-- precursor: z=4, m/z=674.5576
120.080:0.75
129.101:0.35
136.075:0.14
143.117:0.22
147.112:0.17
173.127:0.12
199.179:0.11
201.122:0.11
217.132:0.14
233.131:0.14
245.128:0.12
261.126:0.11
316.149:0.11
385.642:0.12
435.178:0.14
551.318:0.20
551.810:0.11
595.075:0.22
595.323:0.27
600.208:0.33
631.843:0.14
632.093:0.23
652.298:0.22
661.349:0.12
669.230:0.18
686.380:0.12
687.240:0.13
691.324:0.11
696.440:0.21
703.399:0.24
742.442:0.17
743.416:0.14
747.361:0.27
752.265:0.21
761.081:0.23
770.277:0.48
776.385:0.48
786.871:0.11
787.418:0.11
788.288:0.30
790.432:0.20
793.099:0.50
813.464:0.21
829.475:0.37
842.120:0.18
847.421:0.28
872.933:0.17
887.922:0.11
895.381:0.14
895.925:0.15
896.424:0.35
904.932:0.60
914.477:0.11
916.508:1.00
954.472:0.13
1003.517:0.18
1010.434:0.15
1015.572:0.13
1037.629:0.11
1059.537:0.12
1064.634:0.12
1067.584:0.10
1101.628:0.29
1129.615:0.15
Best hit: M(+15.99)HDAESTVDSLLKEIDNEM(+15.99)EQTK (90%)
Formula: C109H179N29O46S2
Error: +0.5 ppm
Matched intensity: 34%
Backbone bonds with an ion: 10 of 22
Annotation:
m/z 147.11: y(1)
m/z 652.30: y(5)
m/z 895.38: y(7)
m/z 747.36: y(12)(2+)
m/z 847.42: y(14)(2+)
m/z 904.93: y(15)(2+)
m/z 954.47: y(16)(2+)
m/z 600.21: b(5)
m/z 687.24: b(6)
m/z 788.29: b(7)
m/z 786.87: b(14)(2+)
m/z 129.10: y(1)-H2O
m/z 872.93: y(15)-CH4SO(2+)
m/z 895.93: y(15)-H2O(2+)
m/z 896.42: y(15)-NH3(2+)
m/z 669.23: b(6)-H2O
m/z 770.28: b(7)-H2O
m/z 385.64: b(7)-H2O(2+)
m/z 435.18: b(8)-H2O(2+)
m/z 316.15: int(TVD)

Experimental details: This one is from Saccharomyces cerevisiae. Conditions of this sample: material: purified SWI/SNF complex bound to nucleosomes; treatment: BS3 crosslinking; dose: 115 uM BS3; time: 2 h crosslinking. Proteins were proteolysed with trypsin. MS2 spectra: HCD, acquired on LTQ Orbitrap Elite.